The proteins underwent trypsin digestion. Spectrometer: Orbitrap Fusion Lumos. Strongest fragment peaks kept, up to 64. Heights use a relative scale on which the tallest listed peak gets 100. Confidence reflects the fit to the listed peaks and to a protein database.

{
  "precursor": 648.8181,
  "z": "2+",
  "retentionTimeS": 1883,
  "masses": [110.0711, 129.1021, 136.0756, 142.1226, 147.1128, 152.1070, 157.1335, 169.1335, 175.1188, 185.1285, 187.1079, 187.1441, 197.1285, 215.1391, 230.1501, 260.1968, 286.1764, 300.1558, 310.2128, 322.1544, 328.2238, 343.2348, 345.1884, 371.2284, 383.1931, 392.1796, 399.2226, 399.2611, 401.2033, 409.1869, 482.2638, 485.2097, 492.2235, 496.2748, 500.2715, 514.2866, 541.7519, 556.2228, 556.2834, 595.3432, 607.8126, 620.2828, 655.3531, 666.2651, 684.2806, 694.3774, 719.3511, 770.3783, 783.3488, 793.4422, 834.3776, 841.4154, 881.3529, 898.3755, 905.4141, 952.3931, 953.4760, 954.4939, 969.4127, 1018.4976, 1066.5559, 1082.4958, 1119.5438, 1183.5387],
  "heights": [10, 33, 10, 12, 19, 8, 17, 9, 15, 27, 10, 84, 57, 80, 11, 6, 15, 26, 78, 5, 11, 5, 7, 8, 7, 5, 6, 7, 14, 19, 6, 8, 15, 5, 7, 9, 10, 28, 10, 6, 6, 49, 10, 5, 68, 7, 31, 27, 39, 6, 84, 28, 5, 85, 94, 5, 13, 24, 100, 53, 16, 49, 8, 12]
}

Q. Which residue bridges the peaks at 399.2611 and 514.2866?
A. For a gap of 115.0255, the match is aspartate (D), with residue mass 115.0269.

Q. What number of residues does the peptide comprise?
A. Number of residues: 11.

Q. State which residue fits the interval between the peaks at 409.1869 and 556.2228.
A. The difference is 147.0359, which corresponds to methionine (M) with oxidation, residue mass 147.0354.

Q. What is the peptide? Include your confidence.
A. LTLADVQM[+15.9949]SM[+15.9949]R
Posterior probability: 99%

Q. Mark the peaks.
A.
157.13  LA-CO internal
175.12  y1
185.13  LA internal
187.14  a2
197.13  b2-H2O
215.14  b2
286.18  TLA internal
300.16  LAD internal
310.21  b3-H2O
322.15  y2
328.22  b3
345.19  y3-CH4SO
392.18  y6++
399.22  LADV internal
399.26  b4
401.20  TLAD internal
409.19  y3
485.21  y8++
492.22  y4-CH4SO
496.27  b5-H2O
514.29  b5
541.75  y9++
556.22  y4
595.34  b6-H2O
620.28  y5-CH4SO
666.27  y5-H2O
684.28  y5
719.35  y6-CH4SO
783.35  y6
834.38  y7-CH4SO
881.35  y7-NH3
898.38  y7
905.41  y8-CH4SO
952.39  y8-NH3
969.41  y8
1018.50  y9-CH4SO
1082.50  y9
1119.54  y10-CH4SO
1183.54  y10

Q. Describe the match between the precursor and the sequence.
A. A theoretical m/z of 648.8180 puts the error at +0.2 ppm.

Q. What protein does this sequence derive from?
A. Dipeptidase (CTI18_11465, A0A2G8I7V5), residues 291 to 301 (not unique: other genes encoding it, 4).

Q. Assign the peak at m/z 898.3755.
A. m/z 898.3755, ion y7, the last 7 residues (DVQMSMR), charge 1+.